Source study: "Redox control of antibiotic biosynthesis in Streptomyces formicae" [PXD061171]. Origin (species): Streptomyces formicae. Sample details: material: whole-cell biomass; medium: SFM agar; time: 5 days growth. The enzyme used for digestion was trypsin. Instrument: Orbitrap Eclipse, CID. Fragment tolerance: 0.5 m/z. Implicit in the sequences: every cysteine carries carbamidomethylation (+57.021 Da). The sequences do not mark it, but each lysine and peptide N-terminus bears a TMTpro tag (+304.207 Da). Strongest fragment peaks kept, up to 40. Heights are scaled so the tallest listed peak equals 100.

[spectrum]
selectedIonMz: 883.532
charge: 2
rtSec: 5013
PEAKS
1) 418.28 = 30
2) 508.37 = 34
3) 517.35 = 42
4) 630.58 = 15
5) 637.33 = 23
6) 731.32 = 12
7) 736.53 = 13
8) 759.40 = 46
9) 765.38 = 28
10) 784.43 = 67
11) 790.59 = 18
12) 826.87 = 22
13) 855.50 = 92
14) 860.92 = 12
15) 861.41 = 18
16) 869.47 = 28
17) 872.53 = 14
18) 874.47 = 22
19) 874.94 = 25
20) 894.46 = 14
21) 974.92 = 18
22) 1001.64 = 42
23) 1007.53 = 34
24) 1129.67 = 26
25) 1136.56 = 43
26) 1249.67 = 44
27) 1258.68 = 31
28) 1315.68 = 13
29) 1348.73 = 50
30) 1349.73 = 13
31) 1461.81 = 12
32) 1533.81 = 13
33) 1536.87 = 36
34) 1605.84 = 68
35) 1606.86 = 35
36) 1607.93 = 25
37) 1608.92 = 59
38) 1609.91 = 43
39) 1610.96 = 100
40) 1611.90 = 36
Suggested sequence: LVLELEQEGK
Confidence: 0.99
Modified residues: only the fixed ones; Elemental formula: C67[13C]14H138N14[15N]4O24; Calculated mass: 1765.0482 Da; Matched intensity: 44%; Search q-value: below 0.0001; Protein match: Uncharacterized protein (KY5_6403c, A0A291QI82); Residues: 155-164; Protein's organism: Streptomyces formicae; Observed mass: 1765.049 Da
Peak assignments: 508.37: y2; 637.33: y3; 765.38: y4; 894.46: y5; 1007.53: y6; 1136.56: y7; 1249.67: y8; 1348.73: y9; 418.28: b1; 517.35: b2; 630.58: b3; 759.40: b4; 872.53: b5; 1001.64: b6; 1129.67: b7; 1258.68: b8; 1315.68: b9; 731.32: a4; 874.47: prec-H2O++; 1349.73: y9 isotope